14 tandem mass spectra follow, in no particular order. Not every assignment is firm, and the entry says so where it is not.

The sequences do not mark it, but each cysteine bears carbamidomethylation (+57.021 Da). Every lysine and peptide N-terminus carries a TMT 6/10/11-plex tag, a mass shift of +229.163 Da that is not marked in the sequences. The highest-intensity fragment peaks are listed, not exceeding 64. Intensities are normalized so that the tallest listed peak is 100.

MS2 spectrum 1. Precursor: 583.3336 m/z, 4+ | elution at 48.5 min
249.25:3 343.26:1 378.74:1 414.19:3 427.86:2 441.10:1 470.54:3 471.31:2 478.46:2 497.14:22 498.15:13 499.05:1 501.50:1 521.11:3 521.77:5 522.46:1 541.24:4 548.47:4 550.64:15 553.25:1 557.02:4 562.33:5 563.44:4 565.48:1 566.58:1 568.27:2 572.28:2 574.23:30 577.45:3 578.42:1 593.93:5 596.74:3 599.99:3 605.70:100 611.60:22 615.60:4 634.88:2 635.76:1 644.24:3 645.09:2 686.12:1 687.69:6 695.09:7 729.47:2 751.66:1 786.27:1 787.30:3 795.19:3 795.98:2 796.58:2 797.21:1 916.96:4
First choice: AGAQGAAAITTSGSTKPPGAR as its M+2 isotope
Est. probability: 99%
Formula: C93[13C]8H172N28[15N]2O32
Intensity explained: 17%
Taxon: Mus musculus
Measured neutral mass: 2329.305 Da (M+2 peak)
Explained peaks: [(249.25, "y5++"), (427.86, "y6++"), (478.46, "y7++"), (497.14, "y5"), (550.64, "y9++"), (593.93, "y10++"), (695.09, "y12++")]

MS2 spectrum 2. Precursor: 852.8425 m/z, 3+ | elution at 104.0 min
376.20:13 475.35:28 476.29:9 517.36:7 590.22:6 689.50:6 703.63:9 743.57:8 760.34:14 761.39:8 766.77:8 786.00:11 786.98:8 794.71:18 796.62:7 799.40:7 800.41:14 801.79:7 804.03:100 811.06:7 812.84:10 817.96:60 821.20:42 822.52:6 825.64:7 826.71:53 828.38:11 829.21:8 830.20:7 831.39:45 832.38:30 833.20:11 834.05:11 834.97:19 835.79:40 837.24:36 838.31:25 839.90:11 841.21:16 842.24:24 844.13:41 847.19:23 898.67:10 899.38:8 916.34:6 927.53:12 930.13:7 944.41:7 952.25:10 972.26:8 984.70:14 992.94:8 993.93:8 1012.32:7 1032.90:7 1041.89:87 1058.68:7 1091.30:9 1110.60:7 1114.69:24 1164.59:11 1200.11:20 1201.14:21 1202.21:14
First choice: VIQQGNRPGLIYN(+0.98)IGIDVK
Est. probability: 15%
Competing matches: VIQQGN(+0.98)RPGLIYNIGIDVK 15%
Measured neutral mass: 2555.506 Da
Explained peaks under the best match: [(376.20, "y1"), (475.35, "y2"), (476.29, "y2 isotope"), (689.50, "y10++"), (703.63, "b11++ or y4"), (760.34, "y5"), (761.39, "y5 isotope"), (844.13, "y13++"), (899.38, "b14++"), (927.53, "b15++"), (930.13, "y15++"), (993.93, "y16++"), (1041.89, "b17++"), (1091.30, "b18++"), (1114.69, "y18++")]

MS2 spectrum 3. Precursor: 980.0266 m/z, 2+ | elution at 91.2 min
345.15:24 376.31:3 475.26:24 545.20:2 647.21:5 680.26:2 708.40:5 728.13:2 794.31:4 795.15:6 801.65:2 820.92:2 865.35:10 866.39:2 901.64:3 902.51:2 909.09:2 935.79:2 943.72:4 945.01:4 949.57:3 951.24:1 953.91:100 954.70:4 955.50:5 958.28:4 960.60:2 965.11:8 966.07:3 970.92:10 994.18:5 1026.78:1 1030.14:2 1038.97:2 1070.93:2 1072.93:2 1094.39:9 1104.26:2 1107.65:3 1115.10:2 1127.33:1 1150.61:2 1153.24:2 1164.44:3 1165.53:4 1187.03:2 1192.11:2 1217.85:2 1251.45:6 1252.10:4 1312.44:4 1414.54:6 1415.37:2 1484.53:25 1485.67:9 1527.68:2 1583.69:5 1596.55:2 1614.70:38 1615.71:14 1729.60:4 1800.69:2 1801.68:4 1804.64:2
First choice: N(+0.98)SIYSGLEAFGDVK
Est. probability: 99%
Formula: C83[13C]8H141N17[15N]2O28
Intensity explained: 54%
Taxon: Mus musculus
Measured neutral mass: 1958.039 Da
Explained peaks: [(345.15, "b1"), (376.31, "y1"), (475.26, "y2"), (545.20, "b3"), (647.21, "y4"), (680.26, "a4"), (794.31, "y5"), (795.15, "b5"), (865.35, "y6"), (866.39, "y6 isotope"), (965.11, "b7"), (966.07, "b7 isotope"), (970.92, "precursor-H2O++"), (1094.39, "b8"), (1107.65, "y8"), (1164.44, "y9"), (1165.53, "b9"), (1251.45, "y10"), (1312.44, "b10"), (1414.54, "y11"), (1415.37, "y11 isotope"), (1484.53, "b12"), (1485.67, "b12 isotope"), (1583.69, "b13"), (1614.70, "y13"), (1615.71, "y13 isotope")]

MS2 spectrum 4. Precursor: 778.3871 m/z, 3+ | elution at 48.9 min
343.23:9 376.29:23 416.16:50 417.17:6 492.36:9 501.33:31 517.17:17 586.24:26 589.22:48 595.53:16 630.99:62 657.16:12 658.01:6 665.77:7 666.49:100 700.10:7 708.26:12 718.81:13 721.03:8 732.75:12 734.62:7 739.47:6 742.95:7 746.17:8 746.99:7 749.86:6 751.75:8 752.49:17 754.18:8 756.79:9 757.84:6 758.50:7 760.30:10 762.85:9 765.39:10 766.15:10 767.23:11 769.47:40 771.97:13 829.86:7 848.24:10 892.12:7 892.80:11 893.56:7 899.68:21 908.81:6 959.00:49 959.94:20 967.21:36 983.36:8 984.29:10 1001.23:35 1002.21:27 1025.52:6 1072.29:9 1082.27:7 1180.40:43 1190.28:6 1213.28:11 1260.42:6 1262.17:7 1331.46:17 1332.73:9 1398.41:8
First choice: LSGSCSAPSLAAPDGGSATPGSR as its M+1 isotope
Est. probability: 90%
Formula: C92[13C]4H159N28[15N]O36S
Intensity explained: 44%
Taxon: Mus musculus
Measured neutral mass: 2332.139 Da (M+1 peak)
Explained peaks: [(343.23, "b1"), (416.16, "y4"), (417.17, "y4 isotope"), (492.36, "y11-H2O++"), (501.33, "y11++"), (517.17, "y5"), (630.99, "b11++"), (657.16, "y7-H2O or b12-H2O++"), (666.49, "b12++"), (721.03, "y16++"), (756.79, "y17++"), (959.00, "b19++"), (983.36, "y11-H2O"), (1001.23, "y11"), (1002.21, "y11 isotope"), (1072.29, "y12"), (1260.42, "b11"), (1331.46, "b12")]

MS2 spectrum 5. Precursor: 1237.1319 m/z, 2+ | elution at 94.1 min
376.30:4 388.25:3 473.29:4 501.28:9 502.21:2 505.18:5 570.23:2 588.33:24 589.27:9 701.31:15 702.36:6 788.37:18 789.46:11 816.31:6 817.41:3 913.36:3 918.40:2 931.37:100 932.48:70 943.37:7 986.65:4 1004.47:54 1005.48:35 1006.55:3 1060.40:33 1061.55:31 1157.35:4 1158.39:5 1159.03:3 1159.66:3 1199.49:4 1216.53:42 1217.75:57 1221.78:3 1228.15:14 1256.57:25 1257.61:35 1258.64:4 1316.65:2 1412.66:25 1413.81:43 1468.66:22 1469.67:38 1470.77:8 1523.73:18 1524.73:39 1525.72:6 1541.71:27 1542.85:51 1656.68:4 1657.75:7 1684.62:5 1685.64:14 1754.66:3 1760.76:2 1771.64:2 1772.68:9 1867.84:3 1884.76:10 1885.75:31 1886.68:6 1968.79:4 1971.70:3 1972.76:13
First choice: ASLSPMDEPVPDSESPVEK as its M+1 isotope
Est. probability: 99%
Formula: C101[13C]8H176N22[15N]2O38S
Intensity explained: 62%
Taxon: Mus musculus
Measured neutral mass: 2472.249 Da (M+1 peak)
Explained peaks: [(376.30, "y1"), (388.25, "b2"), (473.29, "a3"), (501.28, "b3"), (502.21, "b3 isotope"), (505.18, "y2"), (570.23, "b4-H2O"), (588.33, "b4"), (589.27, "b4 isotope"), (701.31, "y4"), (702.36, "y4 isotope"), (788.37, "y5"), (789.46, "y5 isotope"), (816.31, "b6"), (817.41, "b6 isotope"), (913.36, "b7-H2O"), (931.37, "b7"), (932.48, "b7 isotope"), (943.37, "y15++"), (1004.47, "y7"), (1005.48, "y7 isotope"), (1060.40, "b8"), (1157.35, "b9"), (1199.49, "y9-NH3"), (1216.53, "y9"), (1256.57, "b10"), (1412.66, "y11"), (1468.66, "b12"), (1523.73, "y12-H2O"), (1524.73, "y12-NH3"), (1525.72, "y12-NH3 isotope"), (1541.71, "y12"), (1684.62, "b14"), (1771.64, "b15"), (1867.84, "y15-NH3"), (1884.76, "y15")]

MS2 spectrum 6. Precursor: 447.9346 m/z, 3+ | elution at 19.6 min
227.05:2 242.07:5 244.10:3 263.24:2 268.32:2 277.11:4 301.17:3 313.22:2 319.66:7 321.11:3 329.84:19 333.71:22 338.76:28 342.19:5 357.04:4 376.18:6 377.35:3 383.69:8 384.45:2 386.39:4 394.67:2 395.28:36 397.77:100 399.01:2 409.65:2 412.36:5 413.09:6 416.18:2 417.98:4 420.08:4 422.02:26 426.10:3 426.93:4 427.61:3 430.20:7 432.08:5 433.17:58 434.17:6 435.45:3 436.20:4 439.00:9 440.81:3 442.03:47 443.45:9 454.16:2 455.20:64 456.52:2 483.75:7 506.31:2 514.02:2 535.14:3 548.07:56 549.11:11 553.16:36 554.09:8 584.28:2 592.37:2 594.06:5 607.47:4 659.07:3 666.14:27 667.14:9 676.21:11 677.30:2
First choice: HSVIQN(+0.98)GK
Est. probability: 99%
Formula: C53[13C]8H102N14[15N]2O17
Intensity explained: 72%
Taxon: Mus musculus
Measured neutral mass: 1340.782 Da
Explained peaks: [(333.71, "b4++"), (338.76, "y4++"), (376.18, "y1"), (395.28, "y5++"), (397.77, "b5++"), (426.10, "a2"), (433.17, "y2"), (434.17, "y2 isotope"), (442.03, "precursor-H2O+++"), (454.16, "b2"), (455.20, "b6++"), (535.14, "b3-H2O"), (548.07, "y3"), (549.11, "y3 isotope"), (553.16, "b3"), (554.09, "b3 isotope"), (666.14, "b4"), (667.14, "b4 isotope"), (676.21, "y4"), (677.30, "y4 isotope")]

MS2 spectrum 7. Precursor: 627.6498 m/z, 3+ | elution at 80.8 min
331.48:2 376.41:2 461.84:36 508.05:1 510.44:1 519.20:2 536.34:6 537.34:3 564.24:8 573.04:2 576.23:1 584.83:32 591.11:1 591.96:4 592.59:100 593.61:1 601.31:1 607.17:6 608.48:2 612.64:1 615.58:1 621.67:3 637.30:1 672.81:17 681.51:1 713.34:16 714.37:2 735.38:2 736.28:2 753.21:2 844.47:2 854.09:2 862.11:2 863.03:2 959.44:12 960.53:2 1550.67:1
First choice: GLVVDMN(+0.98)GFEEERR
Est. probability: 75%
Measured neutral mass: 1879.928 Da
Explained peaks: [(331.48, "y2"), (461.84, "y7++"), (519.20, "y8++"), (584.83, "y9++"), (621.67, "precursor-H2O+++"), (713.34, "b5"), (714.37, "b5 isotope"), (959.44, "b7"), (960.53, "b7 isotope"), (1550.67, "b12")]

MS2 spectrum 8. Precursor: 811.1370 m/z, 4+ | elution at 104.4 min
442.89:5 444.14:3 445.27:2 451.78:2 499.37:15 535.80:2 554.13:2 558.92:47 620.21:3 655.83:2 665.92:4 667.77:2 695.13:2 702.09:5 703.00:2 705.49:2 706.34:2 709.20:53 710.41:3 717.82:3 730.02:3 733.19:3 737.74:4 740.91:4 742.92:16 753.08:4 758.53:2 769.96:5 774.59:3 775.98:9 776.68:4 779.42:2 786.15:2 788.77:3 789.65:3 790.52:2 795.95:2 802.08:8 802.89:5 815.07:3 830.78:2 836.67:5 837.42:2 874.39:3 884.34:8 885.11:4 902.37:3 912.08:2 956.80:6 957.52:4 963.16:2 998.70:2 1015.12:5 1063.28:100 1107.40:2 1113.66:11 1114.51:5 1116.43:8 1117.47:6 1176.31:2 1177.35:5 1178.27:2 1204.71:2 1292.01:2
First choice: ELDDISLTPDPEPTHEDPNYLMANER as its M+1 isotope
Est. probability: 85%
Formula: C136[13C]4H215N34[15N]O51S
Intensity explained: 66%
Measured neutral mass: 3240.519 Da (M+1 peak)
Explained peaks: [(444.14, "a2"), (499.37, "b7-H2O++"), (558.92, "a3 or b8++"), (620.21, "y5"), (702.09, "b4"), (703.00, "b4 isotope"), (709.20, "y18+++"), (733.19, "y6"), (742.92, "y19+++"), (884.34, "b6-H2O"), (902.37, "b6"), (956.80, "y16++"), (1063.28, "y18++"), (1113.66, "y19++"), (1116.43, "b8"), (1117.47, "b8 isotope")]

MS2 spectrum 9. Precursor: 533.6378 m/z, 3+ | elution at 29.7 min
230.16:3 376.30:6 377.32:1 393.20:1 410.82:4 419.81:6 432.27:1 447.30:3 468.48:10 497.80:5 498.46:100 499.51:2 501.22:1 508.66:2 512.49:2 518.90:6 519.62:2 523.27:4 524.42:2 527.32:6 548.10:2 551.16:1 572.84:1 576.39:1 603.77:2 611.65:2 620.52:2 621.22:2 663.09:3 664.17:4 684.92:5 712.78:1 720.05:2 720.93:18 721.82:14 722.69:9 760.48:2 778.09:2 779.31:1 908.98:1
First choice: YSALRDESAK as its M+1 isotope
Est. probability: 99%
Formula: C64[13C]8H118N16[15N]2O22
Intensity explained: 16%
Taxon: Mus musculus
Measured neutral mass: 1597.892 Da (M+1 peak)
Explained peaks: [(376.30, "y1"), (377.32, "y1 isotope"), (410.82, "b5++"), (447.30, "y2"), (468.48, "b6++"), (523.27, "a3"), (527.32, "precursor-H2O+++"), (664.17, "b4")]

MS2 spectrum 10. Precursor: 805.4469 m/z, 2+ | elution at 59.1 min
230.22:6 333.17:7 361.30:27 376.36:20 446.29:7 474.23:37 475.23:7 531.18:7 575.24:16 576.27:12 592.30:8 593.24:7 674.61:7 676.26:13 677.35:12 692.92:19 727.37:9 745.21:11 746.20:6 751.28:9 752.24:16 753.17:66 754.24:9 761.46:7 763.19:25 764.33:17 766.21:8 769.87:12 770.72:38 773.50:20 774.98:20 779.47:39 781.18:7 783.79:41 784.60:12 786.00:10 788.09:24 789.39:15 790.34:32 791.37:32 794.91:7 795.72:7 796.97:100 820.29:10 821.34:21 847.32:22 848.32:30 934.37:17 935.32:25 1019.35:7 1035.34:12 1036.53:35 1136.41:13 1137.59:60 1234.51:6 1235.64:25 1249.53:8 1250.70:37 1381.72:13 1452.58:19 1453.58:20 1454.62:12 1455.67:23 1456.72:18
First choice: MITTSGPTSEK
Est. probability: 99%
Formula: C63[13C]8H122N14[15N]2O23S
Intensity explained: 25%
Taxon: Mus musculus
Measured neutral mass: 1608.879 Da
Explained peaks: [(333.17, "a1"), (361.30, "b1"), (376.36, "y1"), (446.29, "a2"), (474.23, "b2"), (475.23, "b2 isotope"), (575.24, "b3"), (592.30, "y3"), (676.26, "b4"), (745.21, "b5-H2O"), (746.20, "b5-H2O isotope"), (763.19, "b5"), (790.34, "y5"), (820.29, "b6"), (847.32, "y6"), (934.37, "y7"), (1035.34, "y8"), (1136.41, "y9"), (1234.51, "b10"), (1249.53, "y10")]

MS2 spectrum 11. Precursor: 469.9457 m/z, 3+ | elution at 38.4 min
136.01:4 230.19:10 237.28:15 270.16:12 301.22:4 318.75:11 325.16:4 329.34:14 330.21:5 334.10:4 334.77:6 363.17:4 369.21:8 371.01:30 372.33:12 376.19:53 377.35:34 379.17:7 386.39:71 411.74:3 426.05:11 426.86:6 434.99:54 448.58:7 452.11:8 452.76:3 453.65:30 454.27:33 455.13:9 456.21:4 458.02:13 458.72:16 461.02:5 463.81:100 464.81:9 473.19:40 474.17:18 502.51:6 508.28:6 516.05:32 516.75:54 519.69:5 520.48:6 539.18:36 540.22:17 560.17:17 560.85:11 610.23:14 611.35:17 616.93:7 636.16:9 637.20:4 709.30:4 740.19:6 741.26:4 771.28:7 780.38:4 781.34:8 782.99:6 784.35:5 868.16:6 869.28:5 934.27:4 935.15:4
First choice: FHGSIYPK as its M+1 isotope
Est. probability: 75%
Measured neutral mass: 1406.815 Da (M+1 peak)
Explained peaks: [(136.01, "imm(Y)"), (237.28, "y2++"), (318.75, "y3++"), (376.19, "y1"), (386.39, "b5++"), (458.72, "b6-H2O++"), (463.81, "precursor-H2O+++"), (473.19, "y2"), (516.75, "b7++"), (636.16, "y3"), (637.20, "y3 isotope"), (771.28, "b5")]

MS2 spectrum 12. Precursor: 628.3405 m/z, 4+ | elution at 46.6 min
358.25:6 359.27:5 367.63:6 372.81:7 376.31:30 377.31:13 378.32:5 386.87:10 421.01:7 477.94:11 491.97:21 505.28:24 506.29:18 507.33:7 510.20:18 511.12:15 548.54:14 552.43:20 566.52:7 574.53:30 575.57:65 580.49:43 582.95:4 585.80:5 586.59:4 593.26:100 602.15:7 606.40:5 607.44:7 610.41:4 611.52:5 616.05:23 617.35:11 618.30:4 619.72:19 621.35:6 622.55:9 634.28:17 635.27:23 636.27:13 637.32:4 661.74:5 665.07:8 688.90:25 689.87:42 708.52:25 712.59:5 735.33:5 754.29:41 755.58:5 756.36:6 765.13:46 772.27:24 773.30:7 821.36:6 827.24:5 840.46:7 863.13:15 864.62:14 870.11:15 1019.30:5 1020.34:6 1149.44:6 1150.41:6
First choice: QYNHPILSSATQTPTHEK
Est. probability: 99%
Formula: C105[13C]8H178N28[15N]2O34
Intensity explained: 38%
Taxon: Mus musculus
Measured neutral mass: 2509.333 Da
Explained peaks: [(376.31, "y1"), (386.87, "b4++"), (491.97, "b6++"), (505.28, "y2"), (548.54, "b7++"), (580.49, "y14+++"), (585.80, "y8++"), (607.44, "a3"), (617.35, "b3-H2O"), (621.35, "y9++"), (635.27, "b3 or b9++"), (665.07, "y10++"), (708.52, "y11++"), (754.29, "b4-H2O"), (765.13, "y12++"), (772.27, "b4"), (773.30, "b4 isotope"), (821.36, "y13++"), (840.46, "y5"), (870.11, "y14++")]

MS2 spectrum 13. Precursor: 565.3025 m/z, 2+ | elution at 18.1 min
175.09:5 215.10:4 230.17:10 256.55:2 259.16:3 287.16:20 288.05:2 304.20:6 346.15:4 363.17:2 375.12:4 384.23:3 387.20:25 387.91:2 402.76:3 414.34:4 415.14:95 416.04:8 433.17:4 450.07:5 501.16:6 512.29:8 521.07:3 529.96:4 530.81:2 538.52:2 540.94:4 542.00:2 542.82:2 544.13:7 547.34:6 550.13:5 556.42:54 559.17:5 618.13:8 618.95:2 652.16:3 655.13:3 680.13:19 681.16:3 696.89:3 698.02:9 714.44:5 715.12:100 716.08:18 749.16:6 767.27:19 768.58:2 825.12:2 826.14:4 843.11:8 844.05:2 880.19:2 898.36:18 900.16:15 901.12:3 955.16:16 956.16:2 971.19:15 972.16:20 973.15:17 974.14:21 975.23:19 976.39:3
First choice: GQPPASMGR
Est. probability: 99%
Formula: C44[13C]4H81N14[15N]O14S
Intensity explained: 64%
Taxon: Mus musculus
Measured neutral mass: 1128.590 Da
Explained peaks: [(175.09, "y1"), (259.16, "a1"), (287.16, "b1"), (363.17, "y3"), (387.20, "a2"), (415.14, "b2"), (416.04, "b2 isotope"), (450.07, "y4"), (512.29, "b3"), (521.07, "y5"), (556.42, "precursor-H2O++"), (618.13, "y6"), (618.95, "y6 isotope"), (680.13, "b5"), (681.16, "b5 isotope"), (715.12, "y7"), (716.08, "y7 isotope"), (749.16, "b6-H2O"), (767.27, "b6"), (898.36, "b7"), (955.16, "b8"), (956.16, "b8 isotope")]

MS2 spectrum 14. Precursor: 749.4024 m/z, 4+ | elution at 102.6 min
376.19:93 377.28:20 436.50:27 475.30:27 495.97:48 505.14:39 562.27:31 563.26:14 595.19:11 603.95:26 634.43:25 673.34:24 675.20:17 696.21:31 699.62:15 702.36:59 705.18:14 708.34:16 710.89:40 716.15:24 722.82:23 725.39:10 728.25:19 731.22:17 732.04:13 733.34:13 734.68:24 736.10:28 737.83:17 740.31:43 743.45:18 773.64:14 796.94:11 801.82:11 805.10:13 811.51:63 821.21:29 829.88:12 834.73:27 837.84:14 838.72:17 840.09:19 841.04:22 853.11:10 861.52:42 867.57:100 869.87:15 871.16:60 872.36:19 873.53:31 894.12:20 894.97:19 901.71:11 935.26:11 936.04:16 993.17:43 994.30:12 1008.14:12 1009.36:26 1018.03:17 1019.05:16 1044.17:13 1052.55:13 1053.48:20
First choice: LSDSQTM(+15.99)PTPWLAEMTSPVISVK as its M+2 isotope
Est. probability: 85%
Formula: C127[13C]8H220N28[15N]2O41S2
Intensity explained: 22%
Taxon: Mus musculus
Measured neutral mass: 2993.580 Da (M+2 peak)
Explained peaks: [(376.19, "y1"), (377.28, "y1 isotope"), (475.30, "y2"), (562.27, "y3"), (563.26, "y3 isotope"), (696.21, "y11++"), (801.82, "b12++"), (861.52, "b6"), (894.12, "y14++"), (993.17, "y16++"), (1018.03, "b16++")]

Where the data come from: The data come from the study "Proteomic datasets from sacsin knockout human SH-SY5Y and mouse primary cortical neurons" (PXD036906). The sample derives from Mus musculus. Proteins were cut into peptides with trypsin. Peptide fragmentation: CID. The fragment scans are low resolution (about ±0.5 m/z).